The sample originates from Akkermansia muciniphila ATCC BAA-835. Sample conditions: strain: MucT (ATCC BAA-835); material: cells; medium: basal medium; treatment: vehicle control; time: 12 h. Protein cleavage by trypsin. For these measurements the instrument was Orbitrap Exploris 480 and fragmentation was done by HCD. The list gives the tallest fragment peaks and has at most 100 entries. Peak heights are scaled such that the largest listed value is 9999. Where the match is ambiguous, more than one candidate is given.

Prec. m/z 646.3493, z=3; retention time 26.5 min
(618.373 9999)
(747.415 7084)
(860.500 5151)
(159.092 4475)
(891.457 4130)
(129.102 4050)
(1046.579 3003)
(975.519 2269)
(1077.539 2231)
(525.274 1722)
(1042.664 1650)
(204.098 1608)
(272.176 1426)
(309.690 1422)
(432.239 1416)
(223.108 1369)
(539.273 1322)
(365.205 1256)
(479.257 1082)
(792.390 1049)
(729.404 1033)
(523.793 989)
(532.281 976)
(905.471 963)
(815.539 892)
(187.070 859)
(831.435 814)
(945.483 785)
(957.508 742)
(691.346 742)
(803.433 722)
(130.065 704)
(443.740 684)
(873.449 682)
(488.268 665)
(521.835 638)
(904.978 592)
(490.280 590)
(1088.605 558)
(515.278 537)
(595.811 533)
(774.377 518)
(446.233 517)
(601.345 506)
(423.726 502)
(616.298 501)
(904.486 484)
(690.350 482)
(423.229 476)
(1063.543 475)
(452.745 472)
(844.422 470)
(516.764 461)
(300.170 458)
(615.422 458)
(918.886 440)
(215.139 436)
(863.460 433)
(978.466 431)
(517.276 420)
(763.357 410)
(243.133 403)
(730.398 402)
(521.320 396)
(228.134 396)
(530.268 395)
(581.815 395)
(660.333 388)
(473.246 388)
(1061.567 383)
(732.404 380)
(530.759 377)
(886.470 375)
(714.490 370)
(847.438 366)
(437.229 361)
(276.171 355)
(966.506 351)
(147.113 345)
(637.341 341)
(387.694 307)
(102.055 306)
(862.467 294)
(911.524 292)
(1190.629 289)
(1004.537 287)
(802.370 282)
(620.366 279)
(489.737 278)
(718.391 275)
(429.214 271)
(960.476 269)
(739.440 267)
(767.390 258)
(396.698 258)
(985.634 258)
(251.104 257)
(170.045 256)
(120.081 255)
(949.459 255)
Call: KFKDGDTVWIEPFRAK (0.99)
Mods: none
Elemental formula: C91H137N23O24
Error: +2.8 ppm
Bonds covered: 11 of 15
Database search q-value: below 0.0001
From protein: 4Fe-4S ferredoxin iron-sulfur binding domain protein (Amuc_0984, B2UQS8)
Neutral mass: 1936.026 Da
Residues whose order the peaks leave open: D4-D6, F13-A15
Fragment ions: 147.113: y1; 521.320: y4; 618.373: y5; 309.690: y5²⁺; 747.415: y6; 860.500: y7; 1046.579: y8; 523.793: y8²⁺; 767.390: y13²⁺; 831.435: y14²⁺; 904.978: y15²⁺; 276.171: b2; 691.346: b6; 792.390: b7; 396.698: b7²⁺; 891.457: b8; 446.233: b8²⁺; 1077.539: b9; 539.273: b9²⁺; 1190.629: b10; 595.811: b10²⁺; 660.333: b11²⁺; 129.102: y1-H2O; 601.345: y5-NH3; 729.404: y6-H2O; 365.205: y6-H2O²⁺; 515.278: y8-NH3²⁺; 774.377: b7-H2O; 387.694: b7-H2O²⁺; 873.449: b8-H2O; 437.229: b8-H2O²⁺; 530.268: b9-H2O²⁺; 530.759: b9-NH3²⁺; 863.460: a8; 215.139: int(IE-CO); 243.133: int(IE); 272.176: int(WI-CO); 300.170: int(WI); 429.214: int(WIE); 102.055: Imm-E; 120.081: Imm-F; 159.092: Imm-W
Probably co-isolated: SYGGLTVAGVLKK [z=2] - 251.104: b2; 615.422: y6; 714.490: y7; 815.539: y8; 905.471: b10; 1042.664: y11